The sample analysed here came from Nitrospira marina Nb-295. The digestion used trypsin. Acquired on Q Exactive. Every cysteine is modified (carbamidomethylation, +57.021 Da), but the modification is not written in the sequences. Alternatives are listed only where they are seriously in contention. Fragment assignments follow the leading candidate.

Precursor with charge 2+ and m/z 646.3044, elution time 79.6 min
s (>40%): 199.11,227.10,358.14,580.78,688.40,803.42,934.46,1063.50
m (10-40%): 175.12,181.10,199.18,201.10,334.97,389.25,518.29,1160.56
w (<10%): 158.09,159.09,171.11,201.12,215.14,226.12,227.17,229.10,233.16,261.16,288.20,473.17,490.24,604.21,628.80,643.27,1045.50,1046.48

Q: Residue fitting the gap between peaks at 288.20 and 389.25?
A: The interval measures 101.05 and matches threonine (T), residue mass 101.05.

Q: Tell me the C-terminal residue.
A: Arginine, R.

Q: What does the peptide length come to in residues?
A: Residues: 11.

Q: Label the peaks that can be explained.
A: 175.12 = y1, 288.20 = y2, 389.25 = y3, 518.29 = y4, 688.40 = y6, 803.42 = y7, 934.46 = y8, 1063.50 = y9, 1160.56 = y10, 580.78 = y10++, 229.10 = b2, 358.14 = b3, 604.21 = b5, 158.09 = y1-NH3, 1045.50 = y9-H2O, 1046.48 = y9-NH3, 201.10 = a2, 171.11 = GL internal, 199.11 = PE-CO internal, 215.14 = TL internal, 227.10 = PE internal, 473.17 = PEMD internal

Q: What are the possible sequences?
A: MPEMDGLETLR
Probability: 0.99

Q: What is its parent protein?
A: Nitrogen assimilation regulatory protein NtrX (ntrX, A0A0K2G9K9, Nitrospira moscoviensis), residues 56 to 66 (shared; other genes: 1).